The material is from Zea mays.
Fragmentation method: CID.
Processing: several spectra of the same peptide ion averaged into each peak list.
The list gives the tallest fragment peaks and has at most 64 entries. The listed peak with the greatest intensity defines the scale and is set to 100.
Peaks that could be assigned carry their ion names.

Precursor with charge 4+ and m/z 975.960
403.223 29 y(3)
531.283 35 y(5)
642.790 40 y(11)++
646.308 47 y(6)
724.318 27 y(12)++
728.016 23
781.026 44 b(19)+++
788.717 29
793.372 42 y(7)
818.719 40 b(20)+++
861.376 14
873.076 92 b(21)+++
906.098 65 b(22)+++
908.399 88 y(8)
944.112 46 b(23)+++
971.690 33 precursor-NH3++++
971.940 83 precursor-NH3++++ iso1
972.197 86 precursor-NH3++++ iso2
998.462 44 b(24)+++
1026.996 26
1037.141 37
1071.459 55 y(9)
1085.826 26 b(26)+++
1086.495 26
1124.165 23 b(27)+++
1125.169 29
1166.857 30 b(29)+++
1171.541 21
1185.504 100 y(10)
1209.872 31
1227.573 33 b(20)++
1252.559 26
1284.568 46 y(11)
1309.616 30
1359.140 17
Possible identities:
1. VIQQEHHSYKDPVTEFLEC[Carbamidomethyl]LYVNYDFDGAQQK (90%)
Mods: carbamidomethylation on C19
Chemical formula: C175H254N44O56S
Theoretical neutral mass: 3899.8101 Da
Intensity explained: 79%
Backbone bonds with an ion: 10 of 31